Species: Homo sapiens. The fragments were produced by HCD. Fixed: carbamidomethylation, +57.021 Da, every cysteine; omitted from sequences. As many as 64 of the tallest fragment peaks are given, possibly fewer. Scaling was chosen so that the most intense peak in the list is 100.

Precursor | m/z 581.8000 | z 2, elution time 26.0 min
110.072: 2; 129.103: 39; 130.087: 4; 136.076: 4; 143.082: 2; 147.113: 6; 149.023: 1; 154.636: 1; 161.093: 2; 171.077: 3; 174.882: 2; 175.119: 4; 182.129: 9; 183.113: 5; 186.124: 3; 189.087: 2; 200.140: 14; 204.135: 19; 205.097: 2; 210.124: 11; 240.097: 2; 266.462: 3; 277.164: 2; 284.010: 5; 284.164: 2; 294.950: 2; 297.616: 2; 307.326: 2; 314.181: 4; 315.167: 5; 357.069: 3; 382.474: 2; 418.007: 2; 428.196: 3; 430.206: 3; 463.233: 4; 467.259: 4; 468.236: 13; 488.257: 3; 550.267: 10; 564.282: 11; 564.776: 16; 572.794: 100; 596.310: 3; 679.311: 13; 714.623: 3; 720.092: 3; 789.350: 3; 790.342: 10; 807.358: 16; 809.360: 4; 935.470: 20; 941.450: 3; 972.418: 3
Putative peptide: QVKQESMQGK (prob. 99%)
Modifications: none | Formula: C47H83N15O17S | Calculated mass: 1161.5812 Da | Error: +3.6 ppm | Bond coverage: 6 of 9 | Source protein: Alsin (ALS2, Q96Q42) | Residues: 453-462 | Order not fixed by the main ion series: Q1-V2, K3-Q4, M7-Q8
Explained peaks:
ion	m/z
y1-H2O	129.103
y1-NH3	130.087
y1	147.113
y2-H2O	186.124
a2	200.140
y2	204.135
b2-H2O	210.124
y3-H2O	314.181
y3-NH3	315.167
y4	463.233
b4-NH3	467.259
y8++	468.236
y5	550.267
prec-H2O++	572.794
b5-NH3	596.310
y6	679.311
y7-NH3	790.342
y8	935.470
b8-H2O	941.450